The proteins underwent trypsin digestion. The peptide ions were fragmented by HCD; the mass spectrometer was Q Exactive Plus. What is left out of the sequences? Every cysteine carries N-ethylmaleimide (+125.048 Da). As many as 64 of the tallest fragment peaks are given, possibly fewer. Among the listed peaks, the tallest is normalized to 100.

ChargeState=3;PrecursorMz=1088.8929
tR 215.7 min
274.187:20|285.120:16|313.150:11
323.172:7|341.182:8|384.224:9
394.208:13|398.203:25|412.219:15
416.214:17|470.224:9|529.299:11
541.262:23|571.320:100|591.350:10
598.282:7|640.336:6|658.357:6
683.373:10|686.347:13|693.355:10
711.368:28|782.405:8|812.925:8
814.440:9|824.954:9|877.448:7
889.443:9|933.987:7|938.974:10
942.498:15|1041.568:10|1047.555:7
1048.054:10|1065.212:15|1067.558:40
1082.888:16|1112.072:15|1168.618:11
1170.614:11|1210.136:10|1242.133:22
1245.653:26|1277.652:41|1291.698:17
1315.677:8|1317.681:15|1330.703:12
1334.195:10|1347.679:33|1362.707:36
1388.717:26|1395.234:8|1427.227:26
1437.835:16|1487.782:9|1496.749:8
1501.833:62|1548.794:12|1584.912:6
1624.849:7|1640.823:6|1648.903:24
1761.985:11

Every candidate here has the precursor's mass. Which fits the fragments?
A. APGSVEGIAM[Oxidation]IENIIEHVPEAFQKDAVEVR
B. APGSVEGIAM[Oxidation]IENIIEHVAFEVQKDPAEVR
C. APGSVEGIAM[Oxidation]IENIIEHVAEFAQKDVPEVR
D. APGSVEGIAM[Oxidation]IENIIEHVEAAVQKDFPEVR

(B)
The b and y ions that match come to 25 for A, 33 for B, 27 for C and 25 for D.

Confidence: confident, 99%
Annotation: 274.187: y2 | 313.150: b4 | 341.182: int KDP | 384.224: a5 | 394.208: b5-H2O | 412.219: b5 | 470.224: int PGSVE | 541.262: b6 | 571.320: y5 | 598.282: b7 | 683.373: a8 | 686.347: y6 | 693.355: b8-H2O | 711.368: b8 | 782.405: b9 | 812.925: y14++ | 814.440: y7 | 877.448: y15++ | 889.443: b17++ | 933.987: y16++ | 938.974: b18++ | 942.498: y8 | 1041.568: y9 | 1047.555: y18++ | 1048.054: y18++ isotope | 1065.212: y29+++ | 1067.558: p-CH4SO+++ | 1082.888: p-H2O+++ | 1112.072: y19++ | 1168.618: y20++ | 1170.614: y10 | 1210.136: y21-CH4SO++ | 1242.133: y21++ | 1245.653: y22-CH4SO++ | 1277.652: y22++ | 1317.681: y11 | 1330.703: y24-CH4SO++ | 1334.195: y23++ | 1347.679: b25++ | 1362.707: y24++ | 1388.717: y12 | 1395.234: y25-CH4SO++ | 1427.227: y25++ | 1487.782: y13 | 1548.794: y28++ | 1624.849: y14 | 1640.823: b16
Probable second peptide in the scan: NSTIIFPLPM[Oxidation]ELLTPYLAK/2 at m/z 1089.11, with 416.214: b4 | 529.299: b5 | 591.350: y5 | 1291.698: y11 | 1501.833: y13 | 1648.903: y14 | 1761.985: y15